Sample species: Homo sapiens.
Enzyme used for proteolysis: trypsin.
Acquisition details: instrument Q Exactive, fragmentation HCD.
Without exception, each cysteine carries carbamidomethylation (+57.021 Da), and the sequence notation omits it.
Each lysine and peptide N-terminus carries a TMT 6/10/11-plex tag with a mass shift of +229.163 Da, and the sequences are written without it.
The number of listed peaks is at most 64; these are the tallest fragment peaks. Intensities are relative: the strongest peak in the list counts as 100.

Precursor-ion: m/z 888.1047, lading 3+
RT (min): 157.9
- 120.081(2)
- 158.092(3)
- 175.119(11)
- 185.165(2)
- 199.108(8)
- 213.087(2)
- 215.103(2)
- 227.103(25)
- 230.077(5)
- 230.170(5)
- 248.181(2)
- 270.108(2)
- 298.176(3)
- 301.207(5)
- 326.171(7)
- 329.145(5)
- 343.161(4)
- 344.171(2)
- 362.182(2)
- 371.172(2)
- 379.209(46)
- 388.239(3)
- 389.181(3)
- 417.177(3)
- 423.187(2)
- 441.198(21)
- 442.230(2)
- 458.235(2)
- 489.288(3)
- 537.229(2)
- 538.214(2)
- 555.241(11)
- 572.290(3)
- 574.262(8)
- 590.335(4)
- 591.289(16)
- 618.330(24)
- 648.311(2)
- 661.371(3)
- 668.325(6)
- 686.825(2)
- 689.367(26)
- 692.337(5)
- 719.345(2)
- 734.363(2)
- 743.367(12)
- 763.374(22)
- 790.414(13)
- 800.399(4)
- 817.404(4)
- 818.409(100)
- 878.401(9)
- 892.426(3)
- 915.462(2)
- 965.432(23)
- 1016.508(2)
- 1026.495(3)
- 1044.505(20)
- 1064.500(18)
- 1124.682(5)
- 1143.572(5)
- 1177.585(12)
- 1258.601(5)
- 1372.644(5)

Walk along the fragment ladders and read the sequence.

Precursor m/z = 888.1047, charge = 3+, neutral mass = 2661.292 Da.

y ions: C-terminus first, starting mass water plus a proton (19.018):
y1 175.119: +156.101 = R
y3 379.209: +204.090 = a gap that could be F + G
y5 591.289: +212.080 = a gap that could be D + P
y6 692.337: +101.048 = T
y7 763.374: +71.037 = A
y8 878.401: +115.027 = D
y9 965.432: +87.031 = S
y10 1064.500: +99.068 = V
y11 1177.585: +113.085 = L/I
What is left from the last y ion to MH+: 1484.71 = unidentified residues

b ions read from the N-terminal end; the starting point is a proton (1.007):
b1 301.207: +300.200 = A with the terminal +229.16
b2 388.239: +87.032 = S
b3 489.288: +101.049 = T
b4 618.330: +129.042 = E
b5 689.367: +71.037 = A
b6 818.409: +129.042 = E
b7 915.462: +97.053 = P
b8 1044.505: +129.043 = E
b9 1143.572: +99.067 = V
b10 1258.601: +115.029 = D
b11 1372.644: +114.043 = N

Between the cleavages of b 1372.644 and y 1177.585, by the precursor mass: 113.08 = L/I

The steps fix ASTEAEPEVDNLLVSDAT[212.080 Da][204.090 Da]R, where a mass stands for residues that they leave open. I and L are not distinguished.

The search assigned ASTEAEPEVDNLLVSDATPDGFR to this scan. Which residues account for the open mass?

PD accounts for the 212.080 gap (calc. 212.080).
GF accounts for the 204.090 gap (calc. 204.090).
The whole peptide comes to 2661.297 Da, against 2661.292 measured.

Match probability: 0.99
Peak annotations: immonium F 120.08, y1-NH3 158.09, y1 175.12, int(TP) 199.11, int(PD) 213.09, int(VD) 215.10, int(EP) 227.10, int(DN) 230.08, whole tag 230.17, int(PDG) 270.11, b1 301.21, int(PEV) 326.17, int(VDN) 329.15, int(DNL) 343.16, y3-NH3 362.18, y3 379.21, b2 388.24, int(PDGF) 417.18, int(PEVD) 441.20, int(VDNL) 442.23, b3 489.29, int(PEVDN) 555.24, y5-NH3 574.26, a4 590.34, y5 591.29, b4 618.33, a5 661.37, int(PEVDNL) 668.33, b5 689.37, y6 692.34, y7 763.37, a6 790.41, b6-H2O 800.40, b6 818.41, y8 878.40, b7 915.46, y9 965.43, a8 1016.51, b8-H2O 1026.50, b8 1044.51, y10 1064.50, b9 1143.57, y11 1177.59, b10 1258.60, b11 1372.64